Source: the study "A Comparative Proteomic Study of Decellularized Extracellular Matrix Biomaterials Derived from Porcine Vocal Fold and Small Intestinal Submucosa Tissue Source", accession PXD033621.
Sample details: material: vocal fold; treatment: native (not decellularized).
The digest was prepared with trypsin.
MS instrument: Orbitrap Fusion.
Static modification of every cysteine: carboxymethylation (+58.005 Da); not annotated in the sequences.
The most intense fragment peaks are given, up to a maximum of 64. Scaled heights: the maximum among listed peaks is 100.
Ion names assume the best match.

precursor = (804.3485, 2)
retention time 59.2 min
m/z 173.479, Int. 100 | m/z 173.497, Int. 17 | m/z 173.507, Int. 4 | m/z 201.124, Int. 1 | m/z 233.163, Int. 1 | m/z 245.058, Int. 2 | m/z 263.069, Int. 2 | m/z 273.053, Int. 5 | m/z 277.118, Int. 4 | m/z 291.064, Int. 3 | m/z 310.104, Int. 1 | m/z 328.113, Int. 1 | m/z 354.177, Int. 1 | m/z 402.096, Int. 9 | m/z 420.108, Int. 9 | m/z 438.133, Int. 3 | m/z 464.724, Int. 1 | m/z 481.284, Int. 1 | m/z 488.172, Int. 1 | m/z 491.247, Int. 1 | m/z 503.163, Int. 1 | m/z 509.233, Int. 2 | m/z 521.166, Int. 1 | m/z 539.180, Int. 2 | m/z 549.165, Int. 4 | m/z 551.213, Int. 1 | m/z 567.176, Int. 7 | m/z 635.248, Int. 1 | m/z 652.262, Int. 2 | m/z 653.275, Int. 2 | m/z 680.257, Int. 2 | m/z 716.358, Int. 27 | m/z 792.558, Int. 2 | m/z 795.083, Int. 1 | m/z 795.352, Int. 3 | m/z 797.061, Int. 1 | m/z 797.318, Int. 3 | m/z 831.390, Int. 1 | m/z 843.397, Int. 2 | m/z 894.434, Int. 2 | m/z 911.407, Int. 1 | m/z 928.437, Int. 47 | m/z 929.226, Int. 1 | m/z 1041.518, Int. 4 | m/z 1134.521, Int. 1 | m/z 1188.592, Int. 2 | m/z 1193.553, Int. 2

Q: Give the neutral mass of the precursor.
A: The value is 1606.682 Da, the product of (m/z − 1.00728) and 2.

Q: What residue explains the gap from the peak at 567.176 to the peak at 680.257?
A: Observed 113.081, residue mass 113.084, matched to leucine or isoleucine (L/I).

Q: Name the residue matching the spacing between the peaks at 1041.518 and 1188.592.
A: The two peaks differ by 147.074; this matches phenylalanine (F), residue mass 147.068.

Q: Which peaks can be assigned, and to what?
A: a2 = 263.07; b2-H2O = 273.05; int EF = 277.12; b2 = 291.06; int PQQ = 354.18; b3-H2O = 402.10; b3 = 420.11; int CEF = 438.13; y8++ = 464.72; y4 = 491.25; a4 = 539.18; b4-H2O = 549.17; b4 = 567.18; a5 = 652.26; b5 = 680.26; y6 = 716.36; precursor-H2O++ = 795.35; y7 = 831.39; y8-NH3 = 911.41; y8 = 928.44; y9 = 1041.52; y10 = 1188.59

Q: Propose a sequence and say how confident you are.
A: ECEFIPDPQQSEK (secure, 99%)

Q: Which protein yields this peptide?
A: Calcium-activated chloride channel regulator 1 (CLCA1, Q9TUB5), residues 222 to 234; number of other genes with the same peptide: 7.

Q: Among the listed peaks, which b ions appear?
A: b2, b3, b4 and b5.

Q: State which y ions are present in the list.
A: y4, y6, y7, y8, y9 and y10.